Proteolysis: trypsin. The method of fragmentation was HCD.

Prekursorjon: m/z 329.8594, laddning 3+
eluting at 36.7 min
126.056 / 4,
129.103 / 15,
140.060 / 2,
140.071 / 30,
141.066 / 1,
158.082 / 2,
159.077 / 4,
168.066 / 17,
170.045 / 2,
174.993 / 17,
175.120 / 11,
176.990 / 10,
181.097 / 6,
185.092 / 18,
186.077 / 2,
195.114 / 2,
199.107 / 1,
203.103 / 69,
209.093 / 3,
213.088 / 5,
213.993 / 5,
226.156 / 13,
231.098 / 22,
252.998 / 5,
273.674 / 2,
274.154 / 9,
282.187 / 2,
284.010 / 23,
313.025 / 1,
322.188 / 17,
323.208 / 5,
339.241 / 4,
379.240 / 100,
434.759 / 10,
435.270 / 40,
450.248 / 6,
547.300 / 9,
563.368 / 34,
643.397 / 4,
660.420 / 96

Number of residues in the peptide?
Peptide length = 8 residues.

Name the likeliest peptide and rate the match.
TEPPKIFR
Conf.: confident, 99%
Alternative assignments: none close

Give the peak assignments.
175.120 y1+, 322.188 y2+, 435.270 y3+, 563.368 y4+, 282.187 y4++, 660.420 y5+, 379.240 y6++, 231.098 b2+, 273.674 y4-NH3++, 643.397 y5-NH3+, 434.759 y7-H2O++, 213.088 b2-H2O+, 203.103 a2+, 195.114 int(PP), 226.156 int(PK), 323.208 int(PPK), 339.241 int(PKI)